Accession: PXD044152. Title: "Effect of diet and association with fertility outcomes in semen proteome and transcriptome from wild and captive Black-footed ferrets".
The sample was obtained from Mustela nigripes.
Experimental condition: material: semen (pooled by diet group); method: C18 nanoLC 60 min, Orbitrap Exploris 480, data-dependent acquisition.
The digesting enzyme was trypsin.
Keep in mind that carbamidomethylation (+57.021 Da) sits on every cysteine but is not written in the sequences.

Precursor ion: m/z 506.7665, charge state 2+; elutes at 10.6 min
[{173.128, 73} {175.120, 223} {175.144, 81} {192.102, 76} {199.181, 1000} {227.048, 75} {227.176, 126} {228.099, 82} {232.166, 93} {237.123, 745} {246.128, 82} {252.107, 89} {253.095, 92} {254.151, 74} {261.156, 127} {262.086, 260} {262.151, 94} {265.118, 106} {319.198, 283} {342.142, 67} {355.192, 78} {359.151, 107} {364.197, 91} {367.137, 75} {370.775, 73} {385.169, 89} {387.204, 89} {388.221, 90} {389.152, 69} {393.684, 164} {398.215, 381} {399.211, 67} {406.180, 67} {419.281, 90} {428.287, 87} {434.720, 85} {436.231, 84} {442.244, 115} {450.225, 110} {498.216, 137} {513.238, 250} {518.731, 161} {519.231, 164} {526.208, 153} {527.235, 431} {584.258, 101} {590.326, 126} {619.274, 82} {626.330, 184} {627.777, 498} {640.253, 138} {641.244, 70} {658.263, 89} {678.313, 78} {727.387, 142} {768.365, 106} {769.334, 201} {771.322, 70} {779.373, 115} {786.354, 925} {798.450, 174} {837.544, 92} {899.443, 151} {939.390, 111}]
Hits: {"LICIDHNK": 0.99}
Modifications: only the fixed ones; Elemental formula: C43H73N13O13S; Theoretical neutral mass: 1011.5172 Da; Precursor error: +1.3 ppm; Explained intensity: 39%; Backbone bonds with an ion: 6 of 7; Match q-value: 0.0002; Measured neutral mass: 1011.518 Da
Peak labels:
261.156	y2
398.215	y3
513.238	y4
626.330	y5
786.354	y6
393.684	y6 2+
899.443	y7
450.225	y7 2+
227.176	b2
387.204	b3
769.334	y6-NH3
385.169	y6-NH3 2+
199.181	a2
367.137	internal DHN
389.152	internal CID
526.208	internal CIDH